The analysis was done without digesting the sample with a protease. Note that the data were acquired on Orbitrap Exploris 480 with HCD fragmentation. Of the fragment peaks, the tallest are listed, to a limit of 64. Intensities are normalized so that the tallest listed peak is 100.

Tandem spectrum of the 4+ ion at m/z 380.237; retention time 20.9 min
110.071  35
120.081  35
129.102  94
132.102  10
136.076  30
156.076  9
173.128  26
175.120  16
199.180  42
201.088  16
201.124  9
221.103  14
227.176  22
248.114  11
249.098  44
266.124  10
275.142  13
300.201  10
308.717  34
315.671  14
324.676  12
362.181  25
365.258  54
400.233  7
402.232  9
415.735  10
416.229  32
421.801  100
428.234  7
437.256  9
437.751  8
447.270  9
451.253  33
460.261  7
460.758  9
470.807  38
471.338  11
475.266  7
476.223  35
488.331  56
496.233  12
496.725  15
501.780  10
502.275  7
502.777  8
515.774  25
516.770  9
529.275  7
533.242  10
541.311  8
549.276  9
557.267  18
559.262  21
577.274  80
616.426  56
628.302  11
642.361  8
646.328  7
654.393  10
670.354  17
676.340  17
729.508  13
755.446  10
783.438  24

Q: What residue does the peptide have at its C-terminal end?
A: R (arginine).

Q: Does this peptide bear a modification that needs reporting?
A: No modification to report.

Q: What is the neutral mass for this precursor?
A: 1516.919 Da [(m/z − 1.00728) × 4].

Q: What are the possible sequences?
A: FRGDTVLLKGKKR
Confidence: very high

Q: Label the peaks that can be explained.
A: 120.081 = imm(F) | 175.120 = y1 | 300.201 = y5-NH3²⁺ | 308.717 = y5²⁺ | 365.258 = y6²⁺ | 421.801 = y7²⁺ | 471.338 = y8²⁺ | 476.223 = b4 | 488.331 = y4 | 549.276 = a5 | 559.262 = b5-H2O | 577.274 = b5 | 616.426 = y5 | 676.340 = b6 | 729.508 = y6

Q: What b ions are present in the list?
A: b4, b5 and b6.

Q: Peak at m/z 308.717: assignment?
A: That's y5²⁺ at m/z 308.717, in other words the last 5 residues (KGKKR), charge 2+.